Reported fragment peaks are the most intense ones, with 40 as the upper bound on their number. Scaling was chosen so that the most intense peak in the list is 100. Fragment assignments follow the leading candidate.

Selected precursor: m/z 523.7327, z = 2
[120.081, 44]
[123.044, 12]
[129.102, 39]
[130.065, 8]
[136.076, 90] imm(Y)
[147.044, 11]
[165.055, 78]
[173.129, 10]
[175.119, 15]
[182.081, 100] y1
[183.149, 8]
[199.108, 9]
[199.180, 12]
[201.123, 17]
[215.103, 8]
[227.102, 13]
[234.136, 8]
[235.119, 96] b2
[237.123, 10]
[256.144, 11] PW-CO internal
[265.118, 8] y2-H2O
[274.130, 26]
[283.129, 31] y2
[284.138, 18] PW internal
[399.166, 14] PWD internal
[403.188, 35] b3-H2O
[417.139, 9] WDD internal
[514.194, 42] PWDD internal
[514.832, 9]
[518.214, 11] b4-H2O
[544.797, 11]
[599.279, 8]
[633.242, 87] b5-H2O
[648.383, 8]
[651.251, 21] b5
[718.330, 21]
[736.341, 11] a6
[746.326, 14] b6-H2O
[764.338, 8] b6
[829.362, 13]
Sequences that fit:
#1 HPWDDITY - very strong, 98%
Molecular formula: C49H63N11O15
Monoisotopic mass: 1045.4505 Da
Precursor mass error: +0.3 ppm
Explained intensity: 60%
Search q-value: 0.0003
Termini: one end was not made by the enzyme
Order not fixed by the main ion series: H1-P2, W3-D5

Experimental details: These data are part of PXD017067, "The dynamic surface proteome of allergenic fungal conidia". Digested with trypsin. The measurements were made on Q Exactive.